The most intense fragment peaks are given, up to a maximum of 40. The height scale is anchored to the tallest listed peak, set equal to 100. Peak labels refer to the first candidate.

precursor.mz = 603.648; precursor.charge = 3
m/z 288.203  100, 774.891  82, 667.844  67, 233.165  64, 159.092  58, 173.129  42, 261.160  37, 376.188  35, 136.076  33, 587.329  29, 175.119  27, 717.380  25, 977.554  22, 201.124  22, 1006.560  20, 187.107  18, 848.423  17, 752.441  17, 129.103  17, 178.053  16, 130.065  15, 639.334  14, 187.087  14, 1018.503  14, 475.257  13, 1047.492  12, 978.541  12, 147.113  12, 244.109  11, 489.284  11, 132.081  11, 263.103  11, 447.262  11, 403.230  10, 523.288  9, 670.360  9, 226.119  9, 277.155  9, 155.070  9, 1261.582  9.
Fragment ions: {"175.119": "y1", "226.119": "PQ internal", "233.165": "a2", "261.160": "b2", "263.103": "FD internal", "288.203": "y2", "376.188": "b3", "403.230": "y3", "447.262": "a4", "475.257": "b4", "489.284": "y8(2+)", "639.334": "y11(2+)", "667.844": "y12(2+)", "717.380": "y13(2+)", "752.441": "y6", "774.891": "y14(2+)", "848.423": "y15(2+)", "977.554": "y8"}
Proposed peptide: IFDVGGENPQHLVDLR
Estimated confidence: 0.99
Chemical formula: C80H125N23O25
Intensity explained: 59%
Bond coverage: 10 of 15
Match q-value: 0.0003
Protein: Protein SEC13 homolog (sec13, Q54DS8)
Position in protein: 37-52
Order taken from the database: G6-N8, P9-Q10, H11-V13

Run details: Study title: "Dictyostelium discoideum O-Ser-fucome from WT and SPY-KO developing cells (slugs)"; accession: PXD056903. Biological source: Dictyostelium discoideum. O-fucosylated proteins of Dictyostelium discoideum slugs were captured by immunoprecipitation with anti-O-Ser-fucose antibodies. Wild-type AX3 was compared with a spy knockout lacking the O-fucosyltransferase, using three biological replicates with three technical replicates each. Conditions of this sample: strain: AX3; genotype: wild type; treatment: immunoprecipitation with anti-O-Ser-fucose antibody; extract: anti-FOS immunoprecipitate. Proteolysis: trypsin. Tandem mass spectra were obtained on Q Exactive Plus by means of HCD fragmentation.